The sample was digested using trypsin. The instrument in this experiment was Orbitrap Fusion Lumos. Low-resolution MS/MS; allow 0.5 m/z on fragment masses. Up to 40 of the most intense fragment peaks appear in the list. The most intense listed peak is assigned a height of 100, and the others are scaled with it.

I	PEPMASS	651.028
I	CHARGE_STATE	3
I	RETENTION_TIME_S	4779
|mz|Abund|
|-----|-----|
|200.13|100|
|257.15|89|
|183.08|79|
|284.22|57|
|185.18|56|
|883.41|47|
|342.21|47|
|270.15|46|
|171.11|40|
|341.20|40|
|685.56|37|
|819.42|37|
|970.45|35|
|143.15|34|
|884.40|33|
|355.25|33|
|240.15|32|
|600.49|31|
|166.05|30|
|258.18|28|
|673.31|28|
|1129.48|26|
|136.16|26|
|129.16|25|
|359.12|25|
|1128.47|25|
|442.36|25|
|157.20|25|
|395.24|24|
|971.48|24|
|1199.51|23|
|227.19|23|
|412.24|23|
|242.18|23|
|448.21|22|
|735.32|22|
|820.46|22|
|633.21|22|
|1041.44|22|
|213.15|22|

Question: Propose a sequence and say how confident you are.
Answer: AQGLLVGLASASPLHM(ox)LEK - 0.99

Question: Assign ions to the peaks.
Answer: 129.16 is y1-H2O or b3^2+, 183.08 is b2-NH3, 200.13 is b2, 242.18 is b5^2+, 257.15 is b3, 412.24 is b9^2+, 442.36 is y7^2+, 600.49 is y11^2+, 673.31 is y5, 685.56 is y13^2+, 735.32 is y14^2+ or b8-NH3, 883.41 is y7, 884.40 is y7 M+1, 970.45 is y8, 971.48 is y8 M+1, 1041.44 is y9, 1128.47 is y10, 1199.51 is y11

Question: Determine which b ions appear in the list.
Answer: b2, b3, b5 and b9.

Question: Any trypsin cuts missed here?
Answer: Zero missed sites.

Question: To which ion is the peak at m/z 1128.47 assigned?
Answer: The peak at m/z 1128.47 is y10: the last 10 residues (SASPLHMLEK), charge 1+.